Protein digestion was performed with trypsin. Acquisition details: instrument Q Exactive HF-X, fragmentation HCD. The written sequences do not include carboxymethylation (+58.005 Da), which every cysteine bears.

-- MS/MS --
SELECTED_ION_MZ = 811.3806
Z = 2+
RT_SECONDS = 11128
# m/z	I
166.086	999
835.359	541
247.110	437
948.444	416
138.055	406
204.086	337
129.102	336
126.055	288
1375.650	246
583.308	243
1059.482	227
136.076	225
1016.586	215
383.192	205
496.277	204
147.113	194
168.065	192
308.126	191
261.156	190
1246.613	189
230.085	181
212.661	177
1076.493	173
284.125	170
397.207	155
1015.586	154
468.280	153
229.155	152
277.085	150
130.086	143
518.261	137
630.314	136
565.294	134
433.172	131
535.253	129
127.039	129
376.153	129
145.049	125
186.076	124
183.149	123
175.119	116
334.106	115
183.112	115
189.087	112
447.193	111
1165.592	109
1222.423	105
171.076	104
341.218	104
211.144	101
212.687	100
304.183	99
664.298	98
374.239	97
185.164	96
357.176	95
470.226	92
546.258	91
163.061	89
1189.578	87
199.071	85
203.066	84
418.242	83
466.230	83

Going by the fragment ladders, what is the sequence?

Precursor m/z 811.3806 at 2+ works out to 1620.747 Da neutral mass.

From the C-terminus, the y series, with water plus one proton (19.018) as its origin:
y1 147.113: +128.095 = K
y2 261.156: +114.043 = N
y3 374.239: +113.083 = L/I
y4 535.253: +161.014 = C(+58.01)
y5 664.298: +129.045 = E
y7 835.359: +171.061 = tentatively G + N, order unknown
y8 948.444: +113.085 = L/I
y9 1076.493: +128.049 = Q
y10 1189.578: +113.085 = L/I
y11 1246.613: +57.035 = G
y12 1375.650: +129.037 = E
From the end of the y ladder to the whole peptide (MH+): 246.10 = tentatively M(+15.99) + V, order unknown

Series: b; read from: N-terminus; start: a proton (1.007):
b2 247.110: +246.103 = tentatively M(+15.99) + V, order unknown
b3 376.153: +129.043 = E
b4 433.172: +57.019 = G
b5 546.258: +113.086 = L/I

The steps fix {246.103}EGLQL{171.061}ECLNK, where a mass stands for residues that they leave open. Each L may be isoleucine.

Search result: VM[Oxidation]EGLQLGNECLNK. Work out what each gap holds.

246.103: VM[Oxidation], 246.104 by calculation
171.061: GN, 171.064 by calculation
The peptide's calculated mass is 1620.749 Da.

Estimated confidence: 99%
Peak assignments: [(147.113, "y1"), (261.156, "y2"), (374.239, "y3"), (535.253, "y4"), (664.298, "y5"), (835.359, "y7"), (948.444, "y8"), (1076.493, "y9"), (1189.578, "y10"), (1246.613, "y11"), (1375.650, "y12"), (247.110, "b2"), (376.153, "b3"), (433.172, "b4"), (546.258, "b5"), (129.102, "y1-H2O"), (130.086, "y1-NH3"), (1059.482, "y9-NH3"), (183.112, "b2-CH4SO"), (518.261, "a5"), (334.106, "internal M[Oxidation]EG"), (447.193, "internal M[Oxidation]EGL")]